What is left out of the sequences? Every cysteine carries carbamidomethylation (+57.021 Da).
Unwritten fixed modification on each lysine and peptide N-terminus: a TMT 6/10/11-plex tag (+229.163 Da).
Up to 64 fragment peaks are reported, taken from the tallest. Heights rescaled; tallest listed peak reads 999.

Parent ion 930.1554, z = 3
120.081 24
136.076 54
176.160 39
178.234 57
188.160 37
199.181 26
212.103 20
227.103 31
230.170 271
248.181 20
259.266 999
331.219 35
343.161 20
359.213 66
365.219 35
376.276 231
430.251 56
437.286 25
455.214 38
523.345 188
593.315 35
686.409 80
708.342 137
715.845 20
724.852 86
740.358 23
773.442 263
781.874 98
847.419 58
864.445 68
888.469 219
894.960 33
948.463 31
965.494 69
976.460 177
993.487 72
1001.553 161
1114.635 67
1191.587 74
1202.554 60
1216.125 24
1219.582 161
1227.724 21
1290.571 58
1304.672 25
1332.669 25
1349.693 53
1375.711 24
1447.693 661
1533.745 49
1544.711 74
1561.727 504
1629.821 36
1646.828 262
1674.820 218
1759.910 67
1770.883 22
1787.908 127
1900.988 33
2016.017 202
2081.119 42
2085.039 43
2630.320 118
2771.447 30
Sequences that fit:
1. EAYDREPELDNLLLDSYFK	near certain, 99%
Elemental formula: C121[13C]8H196N26[15N]2O40
Monoisotopic mass: 2787.4373 Da
Error: +2.5 ppm
Share of listed intensity explained: 73%
Bonds covered: 17 of 18
Protein: 6-phosphogluconate dehydrogenase, NADP(+)-dependent, decarboxylating (gndA, P80859)
Residues: 377-395
Species: Bacillus subtilis
Order not shown by the fragments: P7-E8
Fragment assignments:
376.276 → y1
523.345 → y2
686.409 → y3
773.442 → y4
888.469 → y5
1001.553 → y6
1114.635 → y7
1227.724 → y8
2081.119 → y15
359.213 → b1
430.251 → b2
593.315 → b3
708.342 → b4
864.445 → b5
993.487 → b6
1219.582 → b8
1332.669 → b9
1447.693 → b10
1561.727 → b11
1674.820 → b12
1787.908 → b13
1900.988 → b14
2016.017 → b15
847.419 → b5-NH3
976.460 → b6-NH3
1202.554 → b8-NH3
1544.711 → b11-NH3
1770.883 → b13-NH3
2085.039 → b16-H2O
331.219 → a1
965.494 → a6
1191.587 → a8
1304.672 → a9
1533.745 → a11
1646.828 → a12
1759.910 → a13
227.103 → int EP
343.161 → int LDN
455.214 → int PELD
120.081 → imm. F
136.076 → imm. Y
230.170 → intact tag

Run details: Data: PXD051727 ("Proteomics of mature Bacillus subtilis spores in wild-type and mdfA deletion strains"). The material is from Bacillus subtilis PY79. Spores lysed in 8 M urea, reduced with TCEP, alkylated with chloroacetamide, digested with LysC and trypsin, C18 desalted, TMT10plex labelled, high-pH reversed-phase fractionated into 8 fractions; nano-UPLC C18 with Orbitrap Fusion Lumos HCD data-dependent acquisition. Sample details: strain: PY79; material: mature spores; extract: high pH reversed-phase peptide fraction; fraction: 2. Proteins were subjected to digestion with trypsin.